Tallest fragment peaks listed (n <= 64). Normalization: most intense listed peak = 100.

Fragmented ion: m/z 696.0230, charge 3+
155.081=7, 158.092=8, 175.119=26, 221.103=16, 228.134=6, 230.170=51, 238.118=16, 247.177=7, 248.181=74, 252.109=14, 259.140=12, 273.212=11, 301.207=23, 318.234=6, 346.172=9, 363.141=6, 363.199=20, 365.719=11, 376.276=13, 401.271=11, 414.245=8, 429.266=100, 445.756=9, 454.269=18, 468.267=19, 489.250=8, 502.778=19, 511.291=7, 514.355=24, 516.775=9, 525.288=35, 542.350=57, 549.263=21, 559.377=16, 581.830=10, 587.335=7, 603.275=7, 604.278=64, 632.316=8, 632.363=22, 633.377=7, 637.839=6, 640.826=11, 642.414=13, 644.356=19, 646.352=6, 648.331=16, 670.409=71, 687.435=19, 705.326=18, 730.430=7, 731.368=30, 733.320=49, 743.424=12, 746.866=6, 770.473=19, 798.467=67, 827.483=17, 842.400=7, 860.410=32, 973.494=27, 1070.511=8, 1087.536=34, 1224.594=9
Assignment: [TMT6plex]-AQLQQHNLEM[Oxidation]VGESTR (confidence 0.99)
Modifications: a TMT 6/10/11-plex tag on the N-terminus and oxidation on M10 | Calculated monoisotopic mass: 2085.0476 Da | Error: -0.2 ppm | Share of listed intensity explained: 60% | Organism: Rattus norvegicus | Order not shown by the fragments: G12-E13, S14-T15
Marked peaks:
y1: 175.119
y3: 363.199
y5: 549.263
y6: 648.331
b1: 301.207
b2: 429.266
b3: 542.350
b4: 670.409
b5: 798.467
b6^2: 468.267
b7^2: 525.288
b8^2: 581.830
b9^2: 646.352
y1-NH3: 158.092
y2-NH3: 259.140
y3-NH3: 346.172
y7-CH4SO: 731.368
y8-CH4SO: 860.410
y9-CH4SO: 973.494
y10-CH4SO: 1087.536
y11-CH4SO: 1224.594
b7-NH3^2: 516.775
b9-NH3^2: 637.839
a1: 273.212
a2: 401.271
a3: 514.355
a4: 642.414
a5: 770.473
int NL: 228.134
int HN: 252.109
intact tag: 230.170

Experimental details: Species sampled: Rattus norvegicus. Sample details: material: whole brain. The protease used was trypsin. Acquisition details: instrument Orbitrap Fusion, fragmentation HCD.